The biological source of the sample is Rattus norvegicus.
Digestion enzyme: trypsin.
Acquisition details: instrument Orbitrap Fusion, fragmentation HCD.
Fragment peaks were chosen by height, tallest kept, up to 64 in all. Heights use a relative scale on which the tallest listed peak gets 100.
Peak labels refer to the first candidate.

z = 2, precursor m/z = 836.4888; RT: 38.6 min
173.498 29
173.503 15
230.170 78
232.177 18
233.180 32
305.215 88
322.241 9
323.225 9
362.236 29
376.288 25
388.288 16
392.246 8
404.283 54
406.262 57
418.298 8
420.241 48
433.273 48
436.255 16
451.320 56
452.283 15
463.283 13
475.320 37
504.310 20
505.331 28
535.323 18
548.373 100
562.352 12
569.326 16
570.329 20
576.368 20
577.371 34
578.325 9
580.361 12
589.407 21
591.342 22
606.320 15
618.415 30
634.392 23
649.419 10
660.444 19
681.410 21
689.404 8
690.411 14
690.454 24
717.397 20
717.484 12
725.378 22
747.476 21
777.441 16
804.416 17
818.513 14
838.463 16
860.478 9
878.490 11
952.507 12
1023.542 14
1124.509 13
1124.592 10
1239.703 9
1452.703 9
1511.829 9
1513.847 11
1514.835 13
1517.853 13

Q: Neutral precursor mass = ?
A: 1670.963 Da, which is the difference m/z − 1.00728 multiplied by 2.

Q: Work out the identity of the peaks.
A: y1 451.320, y2 580.361, y3 681.410, y9 1239.703, b1 433.273, b2 504.310, b3 591.342, b4 690.411, b5 777.441, b6 878.490, y2-H2O 562.352, b6-H2O 860.478, cleaved tag 305.215

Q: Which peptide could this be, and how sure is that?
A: [TMTpro]-QASVSTITEK[TMTpro]
Confidence: almost certain

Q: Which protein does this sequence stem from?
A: Spectrin repeat containing nuclear envelope protein 1 (Syne1, A0ABK0LEP2), residues 4174 to 4183.

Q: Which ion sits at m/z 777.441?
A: The peak at m/z 777.441 belongs to b5, i.e. the first 5 residues (QASVS), charge 1+.

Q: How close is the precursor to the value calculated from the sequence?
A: We calculate m/z 836.4923, so the error is -4.2 ppm.

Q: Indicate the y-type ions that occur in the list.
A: y1, y2, y3 and y9.